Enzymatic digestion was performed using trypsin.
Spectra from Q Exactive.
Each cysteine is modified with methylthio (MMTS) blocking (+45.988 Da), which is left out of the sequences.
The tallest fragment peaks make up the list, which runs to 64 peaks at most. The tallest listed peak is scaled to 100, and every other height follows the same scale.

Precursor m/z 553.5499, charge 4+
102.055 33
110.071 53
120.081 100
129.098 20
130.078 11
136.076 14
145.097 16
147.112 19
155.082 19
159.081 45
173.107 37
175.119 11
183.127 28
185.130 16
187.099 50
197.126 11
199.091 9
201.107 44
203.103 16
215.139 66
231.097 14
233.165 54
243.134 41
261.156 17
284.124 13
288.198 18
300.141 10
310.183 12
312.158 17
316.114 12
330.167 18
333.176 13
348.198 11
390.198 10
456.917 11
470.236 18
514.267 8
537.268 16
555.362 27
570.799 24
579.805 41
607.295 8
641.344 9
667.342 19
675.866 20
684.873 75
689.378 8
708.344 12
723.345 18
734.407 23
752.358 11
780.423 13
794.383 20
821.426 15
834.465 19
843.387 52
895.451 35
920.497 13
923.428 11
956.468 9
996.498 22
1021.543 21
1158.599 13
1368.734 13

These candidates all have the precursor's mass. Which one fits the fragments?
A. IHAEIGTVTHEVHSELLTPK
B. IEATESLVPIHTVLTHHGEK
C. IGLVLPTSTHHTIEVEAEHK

Answer: B

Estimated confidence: 99%
Marked peaks: 147.112 -> y1; 333.176 -> y3; 470.236 -> y4; 607.295 -> y5; 203.103 -> y5 3+; 708.344 -> y6; 821.426 -> y7; 920.497 -> y8; 1021.543 -> y9; 1158.599 -> y10; 579.805 -> y10 2+; 1368.734 -> y12; 684.873 -> y12 2+; 456.917 -> y12 3+; 734.407 -> y13 2+; 834.465 -> y15 2+; 243.134 -> b2; 570.799 -> y10-H2O 2+; 675.866 -> y12-H2O 2+; 215.139 -> a2; 312.158 -> internal ESL-H2O; 330.167 -> internal ESL; 102.055 -> imm E; 110.071 -> imm H